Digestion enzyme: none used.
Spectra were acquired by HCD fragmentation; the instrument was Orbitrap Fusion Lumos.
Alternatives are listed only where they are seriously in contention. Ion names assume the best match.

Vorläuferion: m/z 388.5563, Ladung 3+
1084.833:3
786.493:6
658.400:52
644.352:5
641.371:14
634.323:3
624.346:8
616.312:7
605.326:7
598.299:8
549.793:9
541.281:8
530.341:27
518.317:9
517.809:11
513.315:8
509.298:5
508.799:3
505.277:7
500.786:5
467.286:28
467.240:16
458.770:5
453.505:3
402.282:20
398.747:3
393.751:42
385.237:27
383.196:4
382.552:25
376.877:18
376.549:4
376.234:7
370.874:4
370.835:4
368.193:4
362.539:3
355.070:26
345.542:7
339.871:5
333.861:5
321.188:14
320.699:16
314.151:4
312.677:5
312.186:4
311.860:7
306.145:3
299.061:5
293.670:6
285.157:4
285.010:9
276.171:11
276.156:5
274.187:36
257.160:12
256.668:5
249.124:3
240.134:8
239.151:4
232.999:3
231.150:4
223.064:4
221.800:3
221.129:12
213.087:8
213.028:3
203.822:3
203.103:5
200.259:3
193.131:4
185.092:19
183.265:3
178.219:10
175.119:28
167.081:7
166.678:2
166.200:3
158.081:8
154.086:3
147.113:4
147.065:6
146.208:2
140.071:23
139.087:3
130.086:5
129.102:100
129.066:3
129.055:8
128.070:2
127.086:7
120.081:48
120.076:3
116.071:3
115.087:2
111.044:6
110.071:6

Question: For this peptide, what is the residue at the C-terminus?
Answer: Arginine, written R.

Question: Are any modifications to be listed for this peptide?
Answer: No reportable modification.

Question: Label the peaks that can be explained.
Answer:
175.119  y(1) +R
274.187  y(2) +V
402.282  y(3) +K
530.341  y(4) +Q
658.400  y(5) +Q
786.493  y(6) +K
393.751  y(6)++
467.286  y(7)++ +F
311.860  y(7)+++
517.809  y(8)++ +T
345.542  y(8)+++
634.323  b(5)
257.160  y(2)-NH3
193.131  y(3)-NH3++
513.315  y(4)-NH3
641.371  y(5)-NH3
321.188  y(5)-NH3++
385.237  y(6)-NH3++
458.770  y(7)-NH3++
508.799  y(8)-H2O++
509.298  y(8)-NH3++
213.087  b(2)-H2O
616.312  b(5)-H2O
203.103  a(2)
382.552  precursor-H2O+++
221.129  TF-CO internal
249.124  TF internal
276.171  FK internal
505.277  TFKQ internal
120.081  imm(F)

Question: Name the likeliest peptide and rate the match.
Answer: ETFKQQKVR
Probability: 99%